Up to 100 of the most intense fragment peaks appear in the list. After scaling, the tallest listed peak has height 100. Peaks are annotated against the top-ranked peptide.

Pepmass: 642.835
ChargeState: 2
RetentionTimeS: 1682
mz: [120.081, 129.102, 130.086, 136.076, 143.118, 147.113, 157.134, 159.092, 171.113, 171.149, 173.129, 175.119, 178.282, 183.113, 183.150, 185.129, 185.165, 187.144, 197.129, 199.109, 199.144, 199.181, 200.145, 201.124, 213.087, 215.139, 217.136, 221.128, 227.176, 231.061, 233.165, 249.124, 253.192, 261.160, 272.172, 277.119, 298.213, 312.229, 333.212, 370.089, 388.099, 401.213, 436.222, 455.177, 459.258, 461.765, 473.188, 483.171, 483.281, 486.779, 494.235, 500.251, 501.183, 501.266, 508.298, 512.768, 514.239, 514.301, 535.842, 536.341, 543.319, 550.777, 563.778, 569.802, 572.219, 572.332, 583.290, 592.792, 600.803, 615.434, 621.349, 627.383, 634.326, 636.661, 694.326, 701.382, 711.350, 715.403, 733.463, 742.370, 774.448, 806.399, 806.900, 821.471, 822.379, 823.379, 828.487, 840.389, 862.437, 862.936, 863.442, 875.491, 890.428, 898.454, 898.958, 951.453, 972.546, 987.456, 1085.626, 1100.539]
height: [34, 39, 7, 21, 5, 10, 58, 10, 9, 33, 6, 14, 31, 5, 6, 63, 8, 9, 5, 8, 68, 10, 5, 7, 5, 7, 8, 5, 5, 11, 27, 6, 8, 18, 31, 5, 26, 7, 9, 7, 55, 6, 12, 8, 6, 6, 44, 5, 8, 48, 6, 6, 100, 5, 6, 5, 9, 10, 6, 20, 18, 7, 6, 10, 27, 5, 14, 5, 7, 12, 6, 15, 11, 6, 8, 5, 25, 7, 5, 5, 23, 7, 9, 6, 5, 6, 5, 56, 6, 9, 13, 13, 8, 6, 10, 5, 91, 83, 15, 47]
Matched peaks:
ion	m/z
y1 +K	147.113
y3 +SV	333.212
y4 +C	436.222
y5 +F	583.290
y6 +Q	711.350
y7 +E	840.389
y8 +F	987.456
y8(2+)	494.235
y9 +L	1100.539
y9(2+)	550.777
b2 +AL	185.129
b3 +L	298.213
y1-18	129.102
y1-17	130.086
y6-17	694.326
y7-18	822.379
a2	157.134
precursor-17(2+)	634.326
F immonium	120.081
Interpretation: ALLFEQFCSVK, confident
Calculated monoisotopic mass: 1283.6584 Da
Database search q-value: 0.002
Protein match: Tudor domain-containing protein 1 (Tdrd1, Q99MV1)
Organism: Mus musculus
Precursor neutral mass: 1283.655 Da

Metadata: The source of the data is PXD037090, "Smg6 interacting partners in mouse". The sample analysed here came from Mus musculus. Recorded for this sample: material: chromatoid body from testis; genotype: control (Smg6 floxed, Ngn3-Cre negative); extract: DDX4 immunoprecipitation (chromatoid body isolation). The proteins were cleaved with trypsin. MS2 spectra: HCD, acquired on LTQ Orbitrap Elite.